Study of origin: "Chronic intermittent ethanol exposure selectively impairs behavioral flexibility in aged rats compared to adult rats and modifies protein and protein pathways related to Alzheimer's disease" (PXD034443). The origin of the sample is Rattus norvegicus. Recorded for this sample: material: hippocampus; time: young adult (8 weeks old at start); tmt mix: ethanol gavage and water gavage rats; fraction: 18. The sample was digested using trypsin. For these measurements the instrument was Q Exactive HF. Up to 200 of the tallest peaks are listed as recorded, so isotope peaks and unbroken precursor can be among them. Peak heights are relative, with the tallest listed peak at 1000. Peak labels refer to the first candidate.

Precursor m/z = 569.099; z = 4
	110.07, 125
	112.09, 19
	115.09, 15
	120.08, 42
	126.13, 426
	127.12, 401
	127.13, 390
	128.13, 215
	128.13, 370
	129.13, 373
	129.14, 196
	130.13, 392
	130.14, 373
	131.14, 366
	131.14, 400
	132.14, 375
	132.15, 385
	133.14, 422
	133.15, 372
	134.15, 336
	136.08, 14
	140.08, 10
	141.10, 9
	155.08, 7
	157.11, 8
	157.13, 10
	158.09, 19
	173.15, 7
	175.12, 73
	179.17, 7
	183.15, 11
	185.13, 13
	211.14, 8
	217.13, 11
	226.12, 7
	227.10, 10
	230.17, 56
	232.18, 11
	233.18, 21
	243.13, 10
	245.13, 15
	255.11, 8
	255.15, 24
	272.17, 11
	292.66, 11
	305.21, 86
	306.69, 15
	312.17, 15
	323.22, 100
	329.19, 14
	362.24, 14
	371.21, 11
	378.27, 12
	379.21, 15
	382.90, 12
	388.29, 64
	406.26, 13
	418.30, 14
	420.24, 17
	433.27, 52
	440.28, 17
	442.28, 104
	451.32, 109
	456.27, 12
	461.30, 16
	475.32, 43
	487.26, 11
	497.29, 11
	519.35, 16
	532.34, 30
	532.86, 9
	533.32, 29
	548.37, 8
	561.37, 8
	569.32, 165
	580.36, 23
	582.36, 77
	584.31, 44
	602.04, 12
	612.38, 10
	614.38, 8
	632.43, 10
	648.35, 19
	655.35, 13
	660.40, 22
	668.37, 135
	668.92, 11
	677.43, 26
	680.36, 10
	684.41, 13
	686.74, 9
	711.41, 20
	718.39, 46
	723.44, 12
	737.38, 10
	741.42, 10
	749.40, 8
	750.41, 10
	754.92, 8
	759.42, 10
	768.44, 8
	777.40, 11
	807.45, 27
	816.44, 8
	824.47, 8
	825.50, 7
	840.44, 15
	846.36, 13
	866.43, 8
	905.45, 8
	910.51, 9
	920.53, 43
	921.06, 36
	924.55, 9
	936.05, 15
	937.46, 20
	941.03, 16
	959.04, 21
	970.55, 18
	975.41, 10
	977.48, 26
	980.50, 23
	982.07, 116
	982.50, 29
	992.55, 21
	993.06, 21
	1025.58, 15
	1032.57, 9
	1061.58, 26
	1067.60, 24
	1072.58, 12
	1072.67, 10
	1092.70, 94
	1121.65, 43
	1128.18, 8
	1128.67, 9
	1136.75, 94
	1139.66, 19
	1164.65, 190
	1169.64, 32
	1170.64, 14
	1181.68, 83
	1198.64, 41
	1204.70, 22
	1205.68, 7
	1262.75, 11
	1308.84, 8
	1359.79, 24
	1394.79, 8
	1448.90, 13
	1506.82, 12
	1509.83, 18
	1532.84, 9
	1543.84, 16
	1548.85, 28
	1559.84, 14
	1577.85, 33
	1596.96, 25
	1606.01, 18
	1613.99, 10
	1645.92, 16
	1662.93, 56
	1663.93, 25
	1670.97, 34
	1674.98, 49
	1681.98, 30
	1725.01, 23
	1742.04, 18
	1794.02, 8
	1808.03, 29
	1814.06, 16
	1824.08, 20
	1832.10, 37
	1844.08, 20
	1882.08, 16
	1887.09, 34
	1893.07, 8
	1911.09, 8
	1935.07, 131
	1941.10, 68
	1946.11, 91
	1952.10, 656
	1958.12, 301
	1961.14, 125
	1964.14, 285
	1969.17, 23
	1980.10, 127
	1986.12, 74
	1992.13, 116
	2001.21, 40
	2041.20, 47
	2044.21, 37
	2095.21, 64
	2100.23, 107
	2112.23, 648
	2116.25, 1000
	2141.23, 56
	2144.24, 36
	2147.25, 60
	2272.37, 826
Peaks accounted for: 126.13 reporter ion, 133.14 reporter ion, 127.12 reporter ion, 131.14 reporter ion, 130.13 reporter ion, 127.13 reporter ion, 132.15 reporter ion, 132.14 reporter ion, 129.13 reporter ion, 130.14 reporter ion, 133.15 reporter ion, 128.13 reporter ion, 131.14 reporter ion, 134.15 reporter ion, 128.13 reporter ion, 129.14 reporter ion, 1164.65 y10-NH3, 668.37 y6, 442.28 y4, 1092.70 b4, 305.21 whole tag, 1181.68 y10, 175.12 y1, 433.27 b1, 920.53 y8-NH3, 120.08 F immonium, 1832.10 b10, 921.06 y13++, 532.34 b2, 807.45 y7-NH3, 1596.96 y11-NH3, 1067.60 y9-NH3, 255.15 y2-NH3, 1725.01 y12-NH3, 660.40 b3, 1824.08 y13-NH3, 158.09 y1-NH3, 112.09 R-NH3 immonium, 1742.04 y12, 1606.01 b8, 312.17 y3-NH3, 329.19 y3, 272.17 y2, 668.92 b6++, 1613.99 y11, 157.11 y1-H2O, 614.38 y13+++, 824.47 y7
Likeliest peptide: [TMTpro]-QVQK[TMTpro]PFLRPELGPR [probable, 90%]
Matched intensity: 48%
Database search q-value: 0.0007
Protein: Ubiquitin conjugation factor E4 (Ube4b, A0A8I6GAW9)
Position in protein: 1189-1202
Organism: Rattus norvegicus